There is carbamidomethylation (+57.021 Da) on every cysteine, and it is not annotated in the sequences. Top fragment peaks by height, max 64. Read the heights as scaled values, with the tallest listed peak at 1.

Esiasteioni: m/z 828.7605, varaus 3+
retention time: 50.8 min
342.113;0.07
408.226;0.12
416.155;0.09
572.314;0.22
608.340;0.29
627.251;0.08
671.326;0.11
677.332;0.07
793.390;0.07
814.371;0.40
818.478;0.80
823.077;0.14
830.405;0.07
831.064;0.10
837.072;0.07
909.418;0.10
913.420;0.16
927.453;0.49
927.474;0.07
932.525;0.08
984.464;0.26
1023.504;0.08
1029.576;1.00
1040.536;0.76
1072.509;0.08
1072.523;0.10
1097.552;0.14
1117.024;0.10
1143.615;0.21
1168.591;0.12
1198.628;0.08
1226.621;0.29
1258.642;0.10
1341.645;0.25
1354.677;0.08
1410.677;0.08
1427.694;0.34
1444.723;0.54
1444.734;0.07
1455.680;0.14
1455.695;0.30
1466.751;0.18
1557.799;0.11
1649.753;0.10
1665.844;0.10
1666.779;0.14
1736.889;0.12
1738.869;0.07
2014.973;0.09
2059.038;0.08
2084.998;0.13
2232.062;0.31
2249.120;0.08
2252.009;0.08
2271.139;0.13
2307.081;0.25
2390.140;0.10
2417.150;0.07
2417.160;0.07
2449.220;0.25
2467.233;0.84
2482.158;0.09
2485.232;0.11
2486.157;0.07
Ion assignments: 408.226 y(3) +NFK, 608.340 y(5) +SL, 818.478 y(7) +PI, 932.525 y(8) +N, 1029.576 y(9) +P, 1143.615 y(10) +N, 572.314 y(10)++, 1258.642 y(11) +D, 1444.723 y(12) +W, 1557.799 y(13) +I, 2271.139 y(19), 814.371 b(7), 927.453 b(8) +L, 1040.536 b(9) +I, 1226.621 b(10) +W, 1341.645 b(11) +D, 671.326 b(11)++, 1455.680 b(12) +N, 1666.779 b(14) +PN, 1427.694 y(12)-NH3, 1023.504 b(9)-NH3, 1649.753 b(14)-NH3, 2059.038 b(18)-H2O, 1198.628 a(10), 823.077 precursor-NH3+++, 416.155 int. WDN
Candidate: NVKNDQDLIWDNPNPISLNFK
Estimated confidence: very high, 99%
Mass error: +6.1 ppm
Share of listed intensity explained: 58%
Cleavages seen: 11 of 20
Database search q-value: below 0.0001
Protein: Uncharacterized protein (D1632_11750, A0A3M7L6T1)
Taxon: Chryseobacterium nematophagum

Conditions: Source species: Chryseobacterium nematophagum. The enzyme used for digestion was trypsin. Which instrument? timsTOF HT.